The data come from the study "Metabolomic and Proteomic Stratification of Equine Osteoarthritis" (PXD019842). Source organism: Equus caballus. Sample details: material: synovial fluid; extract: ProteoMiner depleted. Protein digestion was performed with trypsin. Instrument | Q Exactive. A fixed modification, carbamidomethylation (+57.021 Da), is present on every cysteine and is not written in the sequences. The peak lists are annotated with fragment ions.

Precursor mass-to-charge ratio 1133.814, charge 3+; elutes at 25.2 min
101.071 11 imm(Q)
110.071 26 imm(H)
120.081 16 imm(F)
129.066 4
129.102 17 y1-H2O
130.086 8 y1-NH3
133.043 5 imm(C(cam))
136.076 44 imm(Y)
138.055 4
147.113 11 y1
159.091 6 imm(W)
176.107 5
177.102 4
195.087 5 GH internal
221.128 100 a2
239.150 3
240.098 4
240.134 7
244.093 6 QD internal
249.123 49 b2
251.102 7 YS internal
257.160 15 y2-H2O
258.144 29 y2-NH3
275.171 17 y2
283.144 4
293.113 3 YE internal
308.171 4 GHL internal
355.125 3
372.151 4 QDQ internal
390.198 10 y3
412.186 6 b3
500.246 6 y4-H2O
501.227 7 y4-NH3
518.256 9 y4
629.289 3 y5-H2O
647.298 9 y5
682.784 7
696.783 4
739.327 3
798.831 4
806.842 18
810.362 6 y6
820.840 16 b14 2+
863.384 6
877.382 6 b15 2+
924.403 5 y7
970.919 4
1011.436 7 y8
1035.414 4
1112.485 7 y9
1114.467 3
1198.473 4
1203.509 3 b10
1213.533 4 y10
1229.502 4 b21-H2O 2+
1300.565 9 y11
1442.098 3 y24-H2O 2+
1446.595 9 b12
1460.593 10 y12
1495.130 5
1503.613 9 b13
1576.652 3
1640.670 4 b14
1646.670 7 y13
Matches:
* TFYSCTTEGRQDGHLWCSTTSNYEQDQK - very strong
Modified residues: only the fixed ones | Elemental formula: C142H207N41O53S2 | Theoretical neutral mass: 3398.4204 Da | Explained intensity: 84% | Cleavages seen: 19 of 27 | Source protein: Fibronectin (FN1, Q28377) | Precursor neutral mass: 3398.420 Da